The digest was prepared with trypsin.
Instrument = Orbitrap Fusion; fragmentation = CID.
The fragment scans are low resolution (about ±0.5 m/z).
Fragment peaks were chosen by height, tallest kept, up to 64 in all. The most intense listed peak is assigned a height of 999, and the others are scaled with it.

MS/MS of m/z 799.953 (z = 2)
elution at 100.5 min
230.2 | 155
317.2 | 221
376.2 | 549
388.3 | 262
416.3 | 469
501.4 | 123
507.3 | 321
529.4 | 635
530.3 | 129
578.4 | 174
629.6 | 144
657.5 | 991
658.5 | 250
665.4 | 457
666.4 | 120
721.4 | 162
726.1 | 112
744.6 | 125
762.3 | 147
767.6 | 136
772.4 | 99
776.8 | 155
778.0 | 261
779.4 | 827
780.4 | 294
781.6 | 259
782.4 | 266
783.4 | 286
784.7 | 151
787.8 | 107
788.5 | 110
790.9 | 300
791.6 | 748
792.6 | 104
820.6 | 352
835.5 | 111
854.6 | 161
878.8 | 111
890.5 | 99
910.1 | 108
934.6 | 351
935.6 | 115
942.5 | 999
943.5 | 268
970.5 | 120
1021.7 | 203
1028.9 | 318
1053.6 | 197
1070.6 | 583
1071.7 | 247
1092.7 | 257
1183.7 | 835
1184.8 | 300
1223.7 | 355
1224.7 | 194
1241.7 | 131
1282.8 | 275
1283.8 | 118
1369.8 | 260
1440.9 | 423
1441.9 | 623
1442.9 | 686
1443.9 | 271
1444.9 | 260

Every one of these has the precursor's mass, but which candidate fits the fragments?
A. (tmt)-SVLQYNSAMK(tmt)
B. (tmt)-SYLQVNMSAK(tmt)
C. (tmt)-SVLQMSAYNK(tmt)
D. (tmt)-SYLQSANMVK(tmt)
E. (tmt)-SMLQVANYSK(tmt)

A
The counts of b and y ions that match are 18 for A, 10 for B, 11 for C, 7 for D and 6 for E.

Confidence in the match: 0.99
Fragment matches: 317.2 = b1, 376.2 = y1, 388.3 = a2, 416.3 = b2, 501.4 = a3, 507.3 = y2, 529.4 = b3, 530.3 = b3 M+1, 578.4 = y3, 629.6 = a4, 657.5 = b4, 658.5 = b4 M+1, 665.4 = y4, 666.4 = y4 M+1, 779.4 = y5, 780.4 = y5 M+1, 790.9 = precursor-H2O++, 820.6 = b5, 934.6 = b6, 935.6 = b6 M+1, 942.5 = y6, 943.5 = y6 M+1, 1021.7 = b7, 1053.6 = y7-NH3, 1070.6 = y7, 1071.7 = y7 M+1, 1092.7 = b8, 1183.7 = y8, 1184.8 = y8 M+1, 1223.7 = b9, 1224.7 = b9 M+1, 1282.8 = y9, 1283.8 = y9 M+1